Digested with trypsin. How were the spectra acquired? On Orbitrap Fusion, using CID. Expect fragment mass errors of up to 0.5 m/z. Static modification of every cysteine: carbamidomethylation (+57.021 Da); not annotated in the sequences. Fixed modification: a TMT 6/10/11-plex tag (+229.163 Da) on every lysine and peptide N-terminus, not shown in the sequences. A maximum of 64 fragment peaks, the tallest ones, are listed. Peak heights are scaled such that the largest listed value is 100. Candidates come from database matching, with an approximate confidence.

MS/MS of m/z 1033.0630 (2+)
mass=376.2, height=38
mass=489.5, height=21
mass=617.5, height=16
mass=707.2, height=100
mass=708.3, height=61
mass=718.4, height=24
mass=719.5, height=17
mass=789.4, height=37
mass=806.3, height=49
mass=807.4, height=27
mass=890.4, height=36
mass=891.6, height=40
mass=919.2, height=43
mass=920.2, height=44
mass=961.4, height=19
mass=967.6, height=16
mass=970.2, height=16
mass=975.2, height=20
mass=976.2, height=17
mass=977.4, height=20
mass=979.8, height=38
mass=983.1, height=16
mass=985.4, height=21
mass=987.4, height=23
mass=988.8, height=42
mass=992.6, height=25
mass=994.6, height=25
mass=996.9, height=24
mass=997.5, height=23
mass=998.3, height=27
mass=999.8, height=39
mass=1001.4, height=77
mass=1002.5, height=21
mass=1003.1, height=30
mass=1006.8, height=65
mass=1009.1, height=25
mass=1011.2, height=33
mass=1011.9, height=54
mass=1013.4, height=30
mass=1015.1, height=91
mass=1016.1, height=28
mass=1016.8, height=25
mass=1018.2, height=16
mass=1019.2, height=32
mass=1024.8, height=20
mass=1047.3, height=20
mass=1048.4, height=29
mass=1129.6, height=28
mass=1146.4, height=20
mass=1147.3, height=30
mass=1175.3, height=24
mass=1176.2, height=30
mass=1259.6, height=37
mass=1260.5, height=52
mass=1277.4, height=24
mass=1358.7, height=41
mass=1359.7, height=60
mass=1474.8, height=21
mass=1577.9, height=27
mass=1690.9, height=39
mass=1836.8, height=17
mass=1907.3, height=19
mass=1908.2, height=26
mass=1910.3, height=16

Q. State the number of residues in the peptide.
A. 14 residues.

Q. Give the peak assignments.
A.
y1: 376.2
y3: 617.5
b4: 707.2
y4: 718.4
y5: 789.4
b5: 806.3
b5 13C: 807.4
y6: 890.4
y8-NH3: 1129.6
y9: 1259.6
y10: 1358.7

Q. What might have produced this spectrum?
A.
#1 MCADVLQQTATQIK, 99%